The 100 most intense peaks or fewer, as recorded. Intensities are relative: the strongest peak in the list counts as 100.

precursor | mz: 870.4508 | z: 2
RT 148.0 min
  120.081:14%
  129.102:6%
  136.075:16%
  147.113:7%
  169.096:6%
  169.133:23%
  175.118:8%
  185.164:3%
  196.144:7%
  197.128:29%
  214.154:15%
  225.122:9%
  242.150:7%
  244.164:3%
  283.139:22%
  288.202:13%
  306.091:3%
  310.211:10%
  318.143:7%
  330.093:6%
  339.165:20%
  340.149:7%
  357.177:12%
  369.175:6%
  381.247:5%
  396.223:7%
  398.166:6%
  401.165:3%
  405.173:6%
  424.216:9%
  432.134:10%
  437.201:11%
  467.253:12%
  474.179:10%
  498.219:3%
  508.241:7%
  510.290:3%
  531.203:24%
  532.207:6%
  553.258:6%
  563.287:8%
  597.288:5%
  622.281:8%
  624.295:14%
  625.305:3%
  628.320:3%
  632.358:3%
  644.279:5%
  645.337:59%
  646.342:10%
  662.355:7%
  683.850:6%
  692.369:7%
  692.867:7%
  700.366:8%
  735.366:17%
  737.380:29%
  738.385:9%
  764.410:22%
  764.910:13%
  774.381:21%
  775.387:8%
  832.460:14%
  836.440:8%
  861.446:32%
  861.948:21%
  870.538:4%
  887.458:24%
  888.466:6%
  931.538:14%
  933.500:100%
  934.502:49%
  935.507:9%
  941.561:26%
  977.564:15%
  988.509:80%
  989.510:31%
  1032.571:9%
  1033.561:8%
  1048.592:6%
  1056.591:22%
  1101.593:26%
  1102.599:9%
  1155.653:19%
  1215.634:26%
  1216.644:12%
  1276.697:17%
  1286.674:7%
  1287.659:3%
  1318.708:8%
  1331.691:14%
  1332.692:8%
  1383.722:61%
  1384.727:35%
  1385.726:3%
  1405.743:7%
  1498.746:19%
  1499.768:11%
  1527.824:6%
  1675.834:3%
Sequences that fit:
1. QLDPANITLEPMEIR (confidence 99%)
PTMs: none; Formula: C75H126N20O25S; Calculated mass: 1738.8924 Da; Matched intensity: 48%; Residues whose order the peaks leave open: Q1-L2, P11-E13
Identified fragments: 169.10 int. PA | 175.12 y1 | 214.15 a2 | 225.12 b2-NH3 | 242.15 b2 | 283.14 int. PAN | 288.20 y2 | 339.17 b3-H2O | 340.15 b3-NH3 | 357.18 b3 | 396.22 int. PANI | 398.17 int. DPAN | 437.20 b4-NH3 | 508.24 b5-NH3 | 622.28 b6-NH3 | 645.34 y5 | 646.34 y5 isotope | 683.85 y12-NH3++ | 692.37 y12++ | 692.87 y12++ isotope | 735.37 b7-NH3 | 774.38 y6 | 775.39 y6 isotope | 861.45 precursor-H2O++ | 861.95 precursor-H2O++ isotope | 887.46 y7 | 888.47 y7 isotope | 988.51 y8 | 989.51 y8 isotope | 1101.59 y9 | 1102.60 y9 isotope | 1215.63 y10 | 1216.64 y10 isotope | 1286.67 y11 | 1383.72 y12 | 1384.73 y12 isotope | 1385.73 y12 2nd isotope | 1498.75 y13

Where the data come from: Sample species: Homo sapiens. The sample: material: conditioned medium (secretome); treatment: normoxia (21% oxygen); time: 24 h; medium: serum-free DMEM; method: SILAC (heavy R10/K8 and light R0/K0, mixed 1:1); silac mix: bone tropic heavy, parental light. Ion dissociation was performed by HCD.